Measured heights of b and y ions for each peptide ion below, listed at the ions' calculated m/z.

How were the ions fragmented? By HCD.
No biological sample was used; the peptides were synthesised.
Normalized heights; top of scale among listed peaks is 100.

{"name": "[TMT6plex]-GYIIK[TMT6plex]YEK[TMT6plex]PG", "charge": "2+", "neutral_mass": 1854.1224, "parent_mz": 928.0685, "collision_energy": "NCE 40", "MZ": [173.092, 287.192, 450.255, 517.344, 530.350, 563.339, 590.361, 598.876, 646.903, 659.393, 663.397, 676.423, 784.976, 822.456, 842.026, 1033.681, 1179.714, 1196.744, 1292.798, 1325.787], "intensity": [6, 30, 100, 8, 34, 90, 7, 4, 4, 11, 16, 53, 4, 22, 21, 42, 16, 20, 7, 30], "assignment": ["y2", "b1", "b2", "b5++", "y3", "b3", "y6++", "b6++", "y7++", "y4", "b7++", "b4", "y9++", "y5", "b8++", "b5", "y6", "b6", "y7", "b7"]}

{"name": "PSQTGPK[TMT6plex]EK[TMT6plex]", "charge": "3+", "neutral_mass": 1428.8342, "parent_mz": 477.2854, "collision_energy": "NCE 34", "MZ": [185.092, 313.151, 376.276, 414.198, 480.318, 505.318, 508.829, 559.353, 623.382, 666.898], "intensity": [15, 5, 12, 5, 45, 7, 80, 82, 53, 100], "assignment": ["b2", "b3", "y1", "b4", "y4++", "y2", "y5++", "y6++", "y7++", "y8++"]}

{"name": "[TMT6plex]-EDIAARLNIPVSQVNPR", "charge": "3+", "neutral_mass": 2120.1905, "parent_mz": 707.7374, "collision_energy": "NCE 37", "MZ": [175.119, 272.172, 359.213, 386.215, 443.253, 448.751, 474.240, 485.283, 499.795, 556.817, 587.324, 613.359, 658.361, 661.885, 696.907, 700.374, 711.419, 729.398, 732.426, 754.935, 767.944, 799.442, 818.965, 824.486, 868.499, 882.000, 896.495, 925.520, 974.047, 1009.579, 1123.622, 1236.706], "intensity": [31, 66, 25, 12, 44, 19, 94, 9, 6, 56, 28, 59, 44, 9, 3, 31, 25, 19, 3, 22, 9, 12, 41, 59, 38, 16, 100, 22, 6, 9, 6, 3], "assignment": ["y1", "y2", "b1", "y3", "b6++", "y8++", "b2", "y4", "b7++", "b8++", "b3", "b9++", "b4", "b10++", "y12++", "y6", "b11++", "b5", "y13++", "b12++", "y14++", "y7", "b13++", "y15++", "b14++", "y16++", "y8", "b15++", "b16++", "y9", "y10", "y11"]}

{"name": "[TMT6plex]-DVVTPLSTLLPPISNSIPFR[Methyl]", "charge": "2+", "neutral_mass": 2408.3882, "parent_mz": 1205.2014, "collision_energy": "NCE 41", "MZ": [189.135, 345.197, 433.256, 444.266, 543.334, 546.340, 633.372, 644.382, 741.434, 747.415, 834.447, 854.518, 941.551, 1042.598, 1044.584, 1141.636, 1155.682, 1254.720, 1367.805, 1555.884, 1766.021], "intensity": [13, 100, 12, 71, 50, 3, 5, 27, 1, 1, 2, 3, 3, 2, 2, 11, 2, 2, 1, 1, 3], "assignment": ["y1", "b1", "y3", "b2", "b3", "y4", "y5", "b4", "b5", "y6", "y7", "b6", "b7", "b8", "y9", "y10", "b9", "y11", "y12", "y14", "y16"]}

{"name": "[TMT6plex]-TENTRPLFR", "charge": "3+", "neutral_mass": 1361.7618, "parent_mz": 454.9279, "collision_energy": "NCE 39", "MZ": [175.119, 266.666, 322.187, 331.218, 344.716, 395.240, 416.230, 435.271, 452.262, 460.260, 464.756, 516.783, 521.298, 532.324, 574.303, 594.832, 675.351], "intensity": [51, 11, 13, 14, 2, 4, 27, 12, 14, 33, 6, 6, 19, 100, 27, 12, 11], "assignment": ["y1", "y4++", "y2", "b1", "y5++", "y6++", "b5++", "y3", "y7++", "b2", "b6++", "y8++", "b7++", "y4", "b3", "b8++", "b4"]}

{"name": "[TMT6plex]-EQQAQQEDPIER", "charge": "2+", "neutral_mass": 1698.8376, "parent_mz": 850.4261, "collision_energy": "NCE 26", "MZ": [175.119, 304.162, 359.213, 487.271, 514.298, 615.330, 629.325, 686.367, 758.368, 814.426, 886.427, 942.484, 1014.485, 1071.527, 1085.522, 1186.554, 1213.581, 1341.639, 1396.691, 1525.733], "intensity": [10, 1, 6, 3, 100, 3, 6, 4, 1, 5, 1, 2, 1, 6, 3, 73, 2, 3, 1, 5], "assignment": ["y1", "y2", "b1", "b2", "y4", "b3", "y5", "b4", "y6", "b5", "y7", "b6", "y8", "b7", "y9", "b8", "y10", "y11", "b10", "b11"]}

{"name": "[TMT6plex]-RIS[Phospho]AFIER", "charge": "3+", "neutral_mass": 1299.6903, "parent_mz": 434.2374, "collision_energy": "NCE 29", "MZ": [175.119, 193.639, 209.126, 250.181, 282.661, 304.162, 333.681, 369.199, 386.271, 417.246, 442.733, 499.275, 563.797, 564.314, 635.351], "intensity": [100, 41, 5, 13, 10, 25, 20, 4, 5, 63, 20, 18, 26, 68, 47], "assignment": ["y1", "b1++", "y3++", "b2++", "y4++", "y2", "b3++", "b4++", "b1", "y3", "b5++", "b6++", "b7++", "y4", "y5"]}

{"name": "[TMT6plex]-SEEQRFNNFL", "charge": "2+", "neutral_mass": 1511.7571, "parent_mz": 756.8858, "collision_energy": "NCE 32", "MZ": [279.170, 317.202, 393.213, 430.227, 446.245, 503.761, 560.783, 575.287, 617.804, 654.325, 691.339, 703.346, 810.426, 859.447, 938.484, 1006.516, 1067.527, 1120.558, 1196.569, 1234.601], "intensity": [24, 27, 5, 45, 47, 9, 26, 82, 99, 4, 100, 29, 10, 5, 54, 3, 24, 5, 17, 4], "assignment": ["y2", "b1", "y3", "b5++", "b2", "b6++", "b7++", "b3", "b8++", "y5", "b9++", "b4", "y6", "b5", "y7", "b6", "y8", "b7", "y9", "b8"]}

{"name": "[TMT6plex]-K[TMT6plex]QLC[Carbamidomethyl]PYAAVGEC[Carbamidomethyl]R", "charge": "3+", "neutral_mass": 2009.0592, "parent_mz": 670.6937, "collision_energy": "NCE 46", "MZ": [175.119, 294.218, 335.150, 358.247, 414.789, 464.192, 494.804, 521.214, 543.331, 587.428, 620.282, 624.862, 660.381, 691.319, 695.899, 715.487, 762.356, 828.571, 925.420, 988.601, 1022.472, 1182.503, 1295.587, 1423.646], "intensity": [83, 43, 80, 100, 48, 6, 93, 25, 14, 36, 18, 38, 19, 29, 5, 29, 40, 11, 20, 4, 46, 13, 6, 3], "assignment": ["y1", "b1++", "y2", "b2++", "b3++", "y3", "b4++", "y4", "b5++", "b1", "y5", "b6++", "b7++", "y6", "b8++", "b2", "y7", "b3", "y8", "b4", "y9", "y10", "y11", "y12"]}

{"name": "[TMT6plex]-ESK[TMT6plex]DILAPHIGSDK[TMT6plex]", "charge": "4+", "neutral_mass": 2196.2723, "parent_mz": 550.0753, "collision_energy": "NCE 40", "MZ": [359.213, 376.276, 402.255, 443.253, 459.768, 483.954, 491.303, 491.780, 516.310, 572.853, 578.335, 608.371, 635.356, 656.897, 725.427, 748.440, 885.499, 918.530, 982.552, 1031.614, 1144.698, 1215.735], "intensity": [2, 28, 2, 2, 63, 1, 6, 1, 62, 73, 11, 100, 55, 5, 2, 22, 4, 2, 2, 2, 2, 2], "assignment": ["b1", "y1", "b3++", "y6++", "b4++", "b9+++", "y2", "y7++", "b5++", "b6++", "y3", "b7++", "y4", "b8++", "b9++", "y5", "y6", "b4", "y7", "b5", "b6", "b7"]}

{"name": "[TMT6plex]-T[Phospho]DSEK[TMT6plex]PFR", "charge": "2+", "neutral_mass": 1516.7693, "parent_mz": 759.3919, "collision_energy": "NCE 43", "MZ": [175.119, 388.753, 419.240, 496.790, 554.303, 776.498, 992.573, 1107.600], "intensity": [97, 30, 68, 76, 13, 55, 100, 20], "assignment": ["y1", "y4++", "y3", "y6++", "y7++", "y4", "y6", "y7"]}

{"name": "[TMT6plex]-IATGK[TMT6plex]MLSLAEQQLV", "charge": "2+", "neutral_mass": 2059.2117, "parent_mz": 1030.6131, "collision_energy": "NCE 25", "MZ": [343.254, 359.229, 414.291, 487.287, 515.339, 587.375, 616.330, 687.433, 722.952, 787.473, 800.451, 851.502, 887.483, 915.532, 929.618, 972.074, 1060.659, 1173.743, 1260.775, 1373.859, 1444.896, 1573.939], "intensity": [5, 3, 3, 3, 2, 3, 1, 4, 8, 14, 1, 23, 2, 70, 1, 100, 3, 5, 3, 4, 3, 3], "assignment": ["b1", "y3", "b2", "y4", "b3", "b7++", "y5", "b9++", "b10++", "b11++", "y7", "b12++", "y8", "b13++", "b5", "b14++", "b6", "b7", "b8", "b9", "b10", "b11"]}

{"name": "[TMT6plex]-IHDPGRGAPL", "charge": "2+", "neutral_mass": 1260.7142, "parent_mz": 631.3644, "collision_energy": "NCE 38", "MZ": [229.155, 343.254, 453.261, 460.241, 480.313, 481.772, 513.314, 517.291, 595.340, 667.389, 782.416, 919.474], "intensity": [16, 18, 2, 2, 7, 1, 1, 2, 72, 100, 2, 4], "assignment": ["y2", "b1", "b6++", "y9++", "b2", "b7++", "y5", "b8++", "b3", "y7", "y8", "y9"]}